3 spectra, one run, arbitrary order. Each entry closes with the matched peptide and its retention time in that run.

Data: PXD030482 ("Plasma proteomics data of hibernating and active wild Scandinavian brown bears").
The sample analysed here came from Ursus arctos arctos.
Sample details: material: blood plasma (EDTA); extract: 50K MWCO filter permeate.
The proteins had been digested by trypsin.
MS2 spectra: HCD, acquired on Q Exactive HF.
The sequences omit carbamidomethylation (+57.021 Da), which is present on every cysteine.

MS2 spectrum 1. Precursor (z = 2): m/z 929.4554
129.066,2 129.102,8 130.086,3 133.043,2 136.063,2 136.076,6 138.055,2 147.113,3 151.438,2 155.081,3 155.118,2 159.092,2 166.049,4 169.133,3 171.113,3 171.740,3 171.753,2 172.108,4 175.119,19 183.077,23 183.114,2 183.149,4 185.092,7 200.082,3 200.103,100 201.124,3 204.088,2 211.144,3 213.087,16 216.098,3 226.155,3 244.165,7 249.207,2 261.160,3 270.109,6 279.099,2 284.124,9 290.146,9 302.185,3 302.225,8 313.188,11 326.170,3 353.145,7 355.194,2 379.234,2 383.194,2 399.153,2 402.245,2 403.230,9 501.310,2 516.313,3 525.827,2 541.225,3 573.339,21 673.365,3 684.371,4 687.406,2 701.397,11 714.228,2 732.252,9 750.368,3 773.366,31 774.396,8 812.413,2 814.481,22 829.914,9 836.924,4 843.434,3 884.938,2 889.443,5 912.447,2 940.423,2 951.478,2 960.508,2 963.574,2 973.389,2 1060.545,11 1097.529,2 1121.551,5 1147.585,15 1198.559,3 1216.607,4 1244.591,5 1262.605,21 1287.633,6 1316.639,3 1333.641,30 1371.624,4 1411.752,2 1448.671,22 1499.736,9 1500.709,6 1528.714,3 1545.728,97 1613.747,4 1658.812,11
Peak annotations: y1 +R at 175.119, y2 +D at 290.146, y3 +I at 403.230, y4 +L at 516.313, y5 +G at 573.339, y6 +Q at 701.397, y7 +L at 814.481, y9 +MD at 1060.545, y10 +S at 1147.585, y11 +S(fo) at 1262.605, y12 +A at 1333.641, y13 +D at 1448.671, y14 +P at 1545.728, y14++ at 773.366, y15 +L at 1658.812, y15++ at 829.914, b2 +AQ at 200.103, b3 +L at 313.188, y6-NH3 at 684.371, y11-H2O at 1244.591, y14-NH3 at 1528.714, y16-H2O++ at 884.938, b2-NH3 at 183.077, a2 at 172.108, int(GL) at 171.113, int(LP-CO) at 183.149, int(PD-CO) at 185.092, int(LP) at 211.144, int(PD) at 213.087, int(PDA) at 284.124, int(LPD) at 326.170, int(PDAS(fo)) at 399.153
Assignment: AQLPDAS(fo)SMDLQGLIDR
Reliability: good, 90%
Alternatives: nothing close
Recorded at 36.5 min

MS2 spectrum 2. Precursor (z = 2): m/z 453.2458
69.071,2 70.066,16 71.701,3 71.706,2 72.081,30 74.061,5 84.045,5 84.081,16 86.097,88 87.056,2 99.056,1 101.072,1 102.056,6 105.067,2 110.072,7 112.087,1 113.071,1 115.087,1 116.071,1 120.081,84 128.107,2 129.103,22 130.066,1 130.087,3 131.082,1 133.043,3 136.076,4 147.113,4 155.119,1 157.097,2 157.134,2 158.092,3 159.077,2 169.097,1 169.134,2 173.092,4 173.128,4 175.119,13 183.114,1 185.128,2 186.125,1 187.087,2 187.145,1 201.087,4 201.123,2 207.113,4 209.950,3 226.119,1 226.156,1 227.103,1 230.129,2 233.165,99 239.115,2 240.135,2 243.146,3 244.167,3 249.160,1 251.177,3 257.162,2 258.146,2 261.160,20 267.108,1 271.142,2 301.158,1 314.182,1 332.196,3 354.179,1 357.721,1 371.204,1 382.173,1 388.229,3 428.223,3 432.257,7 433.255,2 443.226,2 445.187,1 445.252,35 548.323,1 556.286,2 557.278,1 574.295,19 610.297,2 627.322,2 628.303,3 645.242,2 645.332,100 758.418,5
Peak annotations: y1 +R at 175.119, y4 +GGV at 388.229, y5 +G at 445.252, y6 +E at 574.295, y7 +A at 645.332, y8 +I at 758.418, b2 +FI at 261.160, b3 +A at 332.196, y1-NH3 at 158.092, y2-NH3 at 257.162, y4-NH3 at 371.204, y5-NH3 at 428.223, y6-H2O at 556.286, y7-H2O at 627.322, y7-NH3 at 628.303, b2-H2O at 243.146, b4-H2O at 443.226, b6-H2O at 557.278, a2 at 233.165, int(GV-CO) at 129.103, int(GV) at 157.097, int(IA-CO) at 157.134, int(AE-CO) at 173.092, int(IA) at 185.128, int(AE) at 201.087, int(GGGV) at 271.142, imm. V at 72.081, imm. E-H2O at 84.045, imm. L/I at 86.097, imm. E at 102.056, imm. R-NH3 at 112.087, imm. F at 120.081
Assignment: FIAEGGGVR
Reliability: firm, 99%
Alternatives: nothing close
Recorded at 20.2 min

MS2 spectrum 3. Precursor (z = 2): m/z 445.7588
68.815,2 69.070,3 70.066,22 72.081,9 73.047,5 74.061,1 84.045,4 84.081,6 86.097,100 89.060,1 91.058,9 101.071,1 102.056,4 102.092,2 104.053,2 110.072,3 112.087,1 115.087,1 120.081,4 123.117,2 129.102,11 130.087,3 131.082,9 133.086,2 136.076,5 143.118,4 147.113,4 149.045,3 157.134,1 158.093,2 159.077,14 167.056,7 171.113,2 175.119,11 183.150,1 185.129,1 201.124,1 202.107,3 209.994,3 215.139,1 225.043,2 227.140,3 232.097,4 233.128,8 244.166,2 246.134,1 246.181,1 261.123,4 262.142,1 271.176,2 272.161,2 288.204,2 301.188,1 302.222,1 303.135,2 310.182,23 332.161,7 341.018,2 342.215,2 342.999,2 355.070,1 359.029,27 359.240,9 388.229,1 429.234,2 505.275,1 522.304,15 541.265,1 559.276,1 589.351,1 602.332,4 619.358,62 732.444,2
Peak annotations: y1 +R at 175.119, y2 +L at 288.204, y3 +A at 359.240, y4 +Y at 522.304, y5 +P at 619.358, y5++ at 310.182, y6 +I at 732.444, b2 +SA at 159.077, b3 +I at 272.161, y1-NH3 at 158.093, y2-NH3 at 271.176, y3-NH3 at 342.215, y4-NH3 at 505.275, y5-NH3 at 602.332, a2 at 131.082, a3 at 244.166, int(AI-CO) at 157.134, int(AI) at 185.129, int(PY-CO) at 233.128, int(PY) at 261.123, int(PYA) at 332.161, imm. P at 70.066, imm. L/I at 86.097, imm. R-NH3 at 112.087, imm. Y at 136.076
Assignment: SAIPYALR
Reliability: firm, 99%
Alternatives: nothing close
Recorded at 26.1 min